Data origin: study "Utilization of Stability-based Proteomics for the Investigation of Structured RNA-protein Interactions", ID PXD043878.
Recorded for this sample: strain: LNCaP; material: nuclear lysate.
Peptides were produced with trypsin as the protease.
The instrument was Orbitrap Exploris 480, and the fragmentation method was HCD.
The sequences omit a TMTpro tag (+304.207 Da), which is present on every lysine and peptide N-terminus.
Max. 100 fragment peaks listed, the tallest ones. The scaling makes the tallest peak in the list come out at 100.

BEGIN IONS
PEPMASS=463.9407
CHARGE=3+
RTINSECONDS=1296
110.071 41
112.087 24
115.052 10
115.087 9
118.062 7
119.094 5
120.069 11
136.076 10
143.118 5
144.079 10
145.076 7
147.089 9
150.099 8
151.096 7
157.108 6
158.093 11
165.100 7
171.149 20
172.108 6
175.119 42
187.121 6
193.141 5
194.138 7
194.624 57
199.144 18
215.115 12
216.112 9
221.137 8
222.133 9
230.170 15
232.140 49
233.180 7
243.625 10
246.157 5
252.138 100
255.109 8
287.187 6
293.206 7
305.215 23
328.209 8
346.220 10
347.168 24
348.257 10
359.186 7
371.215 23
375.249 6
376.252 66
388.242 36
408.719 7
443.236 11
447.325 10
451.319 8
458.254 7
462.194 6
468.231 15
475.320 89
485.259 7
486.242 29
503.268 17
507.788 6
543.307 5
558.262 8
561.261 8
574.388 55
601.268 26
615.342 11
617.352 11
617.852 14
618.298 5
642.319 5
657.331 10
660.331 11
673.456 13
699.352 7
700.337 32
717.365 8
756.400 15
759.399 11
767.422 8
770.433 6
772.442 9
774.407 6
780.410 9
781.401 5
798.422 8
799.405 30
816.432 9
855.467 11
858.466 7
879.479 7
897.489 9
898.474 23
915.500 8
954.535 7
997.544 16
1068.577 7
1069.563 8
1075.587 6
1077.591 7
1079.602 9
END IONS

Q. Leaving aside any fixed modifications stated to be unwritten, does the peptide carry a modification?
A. None.

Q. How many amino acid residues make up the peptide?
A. Residue count: 10.

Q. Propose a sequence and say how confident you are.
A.
#1 AVVVVDDRGR 0.99

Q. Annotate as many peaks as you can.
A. 112.087 R-NH3 immonium, 157.108 y1-H2O, 158.093 y1-NH3, 171.149 int(VV-CO), 175.119 y1, 194.624 y3++, 199.144 int(VV), 215.115 y2-NH3, 232.140 y2, 243.625 y4-NH3++, 252.138 y4++, 305.215 intact tag, 348.257 a1, 359.186 y6++, 371.215 y3-NH3, 376.252 b1, 388.242 y3, 408.719 y7++, 447.325 a2, 458.254 y8++, 475.320 b2, 485.259 y4-H2O, 486.242 y4-NH3, 503.268 y4, 507.788 y9++, 574.388 b3, 601.268 y5-NH3, 618.298 y5, 673.456 b4, 699.352 y6-H2O, 700.337 y6-NH3, 717.365 y6, 798.422 y7-H2O, 799.405 y7-NH3, 816.432 y7, 897.489 y8-H2O, 898.474 y8-NH3, 915.500 y8, 997.544 y9-NH3

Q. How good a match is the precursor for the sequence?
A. The m/z calculates to 463.9426, so the error is -4.2 ppm.

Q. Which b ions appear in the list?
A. b1, b2, b3 and b4.

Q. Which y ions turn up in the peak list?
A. y1, y2, y3, y4, y5, y6, y7, y8 and y9.

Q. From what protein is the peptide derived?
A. Paraspeckle component 1 (PSPC1, Q8WXF1), residues 185 to 194.